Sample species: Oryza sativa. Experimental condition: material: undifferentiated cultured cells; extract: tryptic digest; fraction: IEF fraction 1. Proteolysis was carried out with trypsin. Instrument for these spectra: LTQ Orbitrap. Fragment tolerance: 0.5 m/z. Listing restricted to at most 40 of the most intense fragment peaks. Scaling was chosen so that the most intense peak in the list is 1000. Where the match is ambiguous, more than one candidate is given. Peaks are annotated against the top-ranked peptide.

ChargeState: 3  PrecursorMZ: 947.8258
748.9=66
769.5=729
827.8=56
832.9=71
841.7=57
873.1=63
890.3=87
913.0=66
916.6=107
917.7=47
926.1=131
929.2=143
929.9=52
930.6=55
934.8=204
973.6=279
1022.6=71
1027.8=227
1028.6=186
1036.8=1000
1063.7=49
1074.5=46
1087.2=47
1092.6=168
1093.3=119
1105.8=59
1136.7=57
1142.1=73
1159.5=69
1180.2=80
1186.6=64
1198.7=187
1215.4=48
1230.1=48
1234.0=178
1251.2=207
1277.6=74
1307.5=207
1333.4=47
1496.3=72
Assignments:
- b_14++, 748.9
- y_7+, 769.5
- y_8+, 916.6
- y_8+ 13C, 917.7
- b_18-H2O++, 926.1
- b_18++, 934.8
- y_9+, 973.6
- b_20-H2O++, 1027.8
- b_20++, 1036.8
- y_21++, 1136.7
- b_22++, 1142.1
- y_11+, 1159.5
- y_22++, 1180.2
- b_23++, 1198.7
- b_24++, 1234.0
- y_24++, 1251.2
- b_25++, 1277.6
- y_25++, 1307.5
Candidates: {"NLLAASDDGLLHLYDAGEGFPLLASLR": 0.99}
PTMs: none; Formula: C128H201N33O40; Calculated mass: 2840.4709 Da; Matched intensity: 70%; Neutral mass: 2840.456 Da; Order not fixed by the main ion series: N1-L2, D7-Y14, D15-A16, G17-E18, P21-L22, L26-R27